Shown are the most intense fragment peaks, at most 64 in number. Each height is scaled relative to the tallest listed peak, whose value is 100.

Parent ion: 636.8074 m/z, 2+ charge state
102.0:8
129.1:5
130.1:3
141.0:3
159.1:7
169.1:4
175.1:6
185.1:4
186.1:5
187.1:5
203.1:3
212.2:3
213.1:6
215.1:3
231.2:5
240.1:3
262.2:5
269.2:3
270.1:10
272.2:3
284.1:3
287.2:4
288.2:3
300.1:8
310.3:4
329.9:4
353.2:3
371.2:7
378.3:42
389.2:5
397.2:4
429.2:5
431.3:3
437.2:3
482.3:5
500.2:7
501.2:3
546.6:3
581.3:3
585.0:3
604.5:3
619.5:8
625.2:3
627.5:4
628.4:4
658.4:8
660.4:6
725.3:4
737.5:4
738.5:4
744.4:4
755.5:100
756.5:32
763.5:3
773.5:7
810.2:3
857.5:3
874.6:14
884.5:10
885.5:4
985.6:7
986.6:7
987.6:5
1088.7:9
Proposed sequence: ASETEPPGLESR 0.99
PTMs: none | Formula: C52H85N15O22 | Calculated mass: 1271.5994 Da | Error: +0.7 ppm | Backbone bonds with an ion: 7 of 11 | Protein: RING-type domain-containing protein (TGME49_231930, S8GK70) | Position in protein: 339-350 | Organism: Toxoplasma gondii | Observed mass: 1271.600 Da | Order taken from the database: A1-S2, P7-E10
Assigned peaks: y7 at 755.5 | y7 2+ at 378.3 | y7 isotope at 756.5 | y8 at 884.5 | b3-H2O at 270.1 | y6 at 658.4 | y9 at 985.6 | b4-H2O at 371.2 | b2 at 159.1 | b5-H2O at 500.2 | y1 at 175.1 | b4 at 389.2 | y2 at 262.2 | y8 isotope at 885.5 | y7-NH3 at 738.5 | b2-H2O at 141.0 | b3 at 288.2

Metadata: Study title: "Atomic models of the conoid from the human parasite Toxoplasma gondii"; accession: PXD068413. Organism: Toxoplasma gondii. Enzyme: trypsin. Which instrument? Orbitrap Eclipse. Low-resolution MS/MS; allow 0.5 m/z on fragment masses.